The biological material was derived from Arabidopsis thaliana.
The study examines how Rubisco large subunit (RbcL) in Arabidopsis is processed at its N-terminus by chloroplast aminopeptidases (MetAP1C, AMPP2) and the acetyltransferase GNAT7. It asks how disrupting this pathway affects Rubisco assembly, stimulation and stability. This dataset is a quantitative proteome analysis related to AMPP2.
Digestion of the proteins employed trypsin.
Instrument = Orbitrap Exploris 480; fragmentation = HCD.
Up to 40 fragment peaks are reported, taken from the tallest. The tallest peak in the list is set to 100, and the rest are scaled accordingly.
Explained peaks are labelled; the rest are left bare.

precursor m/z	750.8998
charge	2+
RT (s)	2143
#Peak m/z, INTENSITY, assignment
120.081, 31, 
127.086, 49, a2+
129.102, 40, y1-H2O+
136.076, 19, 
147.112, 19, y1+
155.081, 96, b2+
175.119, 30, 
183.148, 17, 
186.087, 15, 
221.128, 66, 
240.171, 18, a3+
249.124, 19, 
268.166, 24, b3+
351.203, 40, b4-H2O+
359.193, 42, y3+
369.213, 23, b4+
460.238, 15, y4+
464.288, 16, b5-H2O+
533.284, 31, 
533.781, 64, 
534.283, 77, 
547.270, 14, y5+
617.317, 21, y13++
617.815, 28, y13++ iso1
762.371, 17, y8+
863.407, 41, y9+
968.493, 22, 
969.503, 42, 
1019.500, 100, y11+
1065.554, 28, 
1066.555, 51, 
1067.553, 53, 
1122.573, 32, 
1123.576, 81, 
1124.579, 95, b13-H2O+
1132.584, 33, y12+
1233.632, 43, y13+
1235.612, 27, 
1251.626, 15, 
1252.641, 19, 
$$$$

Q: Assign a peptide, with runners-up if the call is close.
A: GPITIGVTSGASTPDK, probability 0.99

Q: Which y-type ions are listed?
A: y1, y3, y4, y5, y8, y9, y11, y12 and y13.

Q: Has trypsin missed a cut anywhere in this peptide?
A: No missed cleavages.

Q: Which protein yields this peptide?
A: 4-hydroxy-3-methylbut-2-enyl diphosphate reductase, chloroplastic (ISPH, Q94B35), residues 430 to 445 (shared; other genes: 1).